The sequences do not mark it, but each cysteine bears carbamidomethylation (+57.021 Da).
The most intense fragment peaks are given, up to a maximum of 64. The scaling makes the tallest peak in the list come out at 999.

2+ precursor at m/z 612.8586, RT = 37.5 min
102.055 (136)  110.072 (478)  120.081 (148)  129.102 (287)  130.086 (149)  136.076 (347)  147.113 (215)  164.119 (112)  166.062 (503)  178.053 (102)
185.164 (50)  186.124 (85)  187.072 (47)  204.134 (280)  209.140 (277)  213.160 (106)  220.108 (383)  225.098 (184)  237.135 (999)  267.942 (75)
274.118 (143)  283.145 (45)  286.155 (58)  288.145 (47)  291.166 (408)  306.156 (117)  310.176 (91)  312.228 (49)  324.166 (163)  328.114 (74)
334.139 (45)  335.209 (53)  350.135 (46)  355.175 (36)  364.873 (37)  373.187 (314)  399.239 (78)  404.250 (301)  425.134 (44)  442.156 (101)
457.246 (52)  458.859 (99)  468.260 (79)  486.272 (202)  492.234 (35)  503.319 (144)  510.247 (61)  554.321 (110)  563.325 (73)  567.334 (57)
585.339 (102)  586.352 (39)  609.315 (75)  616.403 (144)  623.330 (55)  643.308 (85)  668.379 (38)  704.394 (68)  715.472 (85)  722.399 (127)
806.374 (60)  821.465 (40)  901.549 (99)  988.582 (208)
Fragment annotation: 110.072 = imm H; 129.102 = y1-H2O; 130.086 = y1-NH3; 147.113 = y1; 185.164 = int. VL-CO; 186.124 = y2-H2O; 204.134 = y2; 209.140 = a2; 213.160 = int. VL; 225.098 = int. HS; 237.135 = b2; 274.118 = int. SW; 286.155 = int. WV; 291.166 = y3; 306.156 = b3-H2O; 312.228 = int. VLV; 324.166 = b3; 355.175 = int. SWV-H2O; 373.187 = int. SWV; 399.239 = int. WVL; 404.250 = y4; 486.272 = int. SWVL; 492.234 = b4-H2O; 503.319 = y5; 510.247 = b4; 554.321 = y10-H2O++; 563.325 = y10++; 609.315 = b5; 616.403 = y6; 704.394 = b6-H2O; 715.472 = y7; 722.399 = b6; 821.465 = b7; 901.549 = y8; 988.582 = y9
Top hit: VHSWVLVLSGK
Chance of being right: 0.99
Chemical formula: C58H93N15O14; Error: +0.0 ppm; Bonds covered: 10 of 10; Protein: Dynein regulatory complex subunit 7 (DRC7, Q8IY82); Residues: 301-311; Organism: Homo sapiens; Stretches of unproven order: none

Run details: Source organism: Homo sapiens. Sample details: material: ejaculated spermatozoa. Proteolysis was carried out with trypsin. The spectra were recorded with HCD fragmentation.